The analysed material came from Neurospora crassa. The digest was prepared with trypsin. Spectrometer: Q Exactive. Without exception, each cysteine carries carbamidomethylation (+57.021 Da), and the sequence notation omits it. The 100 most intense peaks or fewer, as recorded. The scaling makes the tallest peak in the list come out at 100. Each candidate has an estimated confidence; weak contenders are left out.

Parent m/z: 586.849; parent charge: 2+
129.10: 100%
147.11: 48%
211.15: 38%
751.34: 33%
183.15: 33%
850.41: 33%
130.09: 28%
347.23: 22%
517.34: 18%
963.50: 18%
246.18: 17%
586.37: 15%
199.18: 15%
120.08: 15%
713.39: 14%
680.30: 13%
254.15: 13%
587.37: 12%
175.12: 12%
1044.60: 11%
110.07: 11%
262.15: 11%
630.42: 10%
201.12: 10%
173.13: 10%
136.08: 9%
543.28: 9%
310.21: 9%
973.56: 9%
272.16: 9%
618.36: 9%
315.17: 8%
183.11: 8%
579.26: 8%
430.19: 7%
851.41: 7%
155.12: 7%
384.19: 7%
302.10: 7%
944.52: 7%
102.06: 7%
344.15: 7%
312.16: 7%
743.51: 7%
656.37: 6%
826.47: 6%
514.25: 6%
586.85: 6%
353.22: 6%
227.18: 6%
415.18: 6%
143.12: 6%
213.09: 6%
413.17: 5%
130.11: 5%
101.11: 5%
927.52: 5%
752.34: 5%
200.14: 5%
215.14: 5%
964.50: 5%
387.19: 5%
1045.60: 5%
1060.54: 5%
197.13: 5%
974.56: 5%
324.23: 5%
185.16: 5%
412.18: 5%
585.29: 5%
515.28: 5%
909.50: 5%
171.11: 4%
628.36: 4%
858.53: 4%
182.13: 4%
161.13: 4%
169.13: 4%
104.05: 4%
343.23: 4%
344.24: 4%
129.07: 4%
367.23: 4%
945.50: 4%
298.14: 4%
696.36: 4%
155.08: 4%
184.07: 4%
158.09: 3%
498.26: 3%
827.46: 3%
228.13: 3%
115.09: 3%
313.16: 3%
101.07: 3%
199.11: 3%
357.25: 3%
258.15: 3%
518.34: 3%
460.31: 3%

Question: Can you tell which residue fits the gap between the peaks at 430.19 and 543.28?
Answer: The gap is 113.09, which matches leucine or isoleucine (L/I), residue mass 113.08.

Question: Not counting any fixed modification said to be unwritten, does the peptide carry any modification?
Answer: No, there is none to report.

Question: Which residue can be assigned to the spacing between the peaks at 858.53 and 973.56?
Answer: Observed difference: 115.03. Matching residue: aspartate (D). Residue mass: 115.03.

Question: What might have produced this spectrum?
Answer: KADDIIGITVK
Chance of being right: 0.99

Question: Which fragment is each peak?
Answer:
mz,ion
147.11,y1 +K
246.18,y2 +V
347.23,y3 +T
460.31,y4 +I
517.34,y5 +G
630.42,y6 +I
743.51,y7 +I
858.53,y8 +D
973.56,y9 +D
1044.60,y10 +A
200.14,b2 +KA
315.17,b3 +D
430.19,b4 +D
543.28,b5 +I
656.37,b6 +I
713.39,b7 +G
826.47,b8 +I
927.52,b9 +T
129.10,y1-H2O
130.09,y1-NH3
182.13,b2-H2O
183.11,b2-NH3
298.14,b3-NH3
412.18,b4-H2O
413.17,b4-NH3
696.36,b7-NH3
909.50,b9-H2O
101.11,a1
628.36,a6
586.85,precursor²⁺
254.15,int GIT-H2O
272.16,int GIT
302.10,int ADD
344.15,int DDI
415.18,int ADDI
130.11,y1-H2O M+1
518.34,y5 M+1
827.46,b8 M+1
974.56,y9 M+1
1045.60,y10 M+1

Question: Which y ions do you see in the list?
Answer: y1, y2, y3, y4, y5, y6, y7, y8, y9 and y10.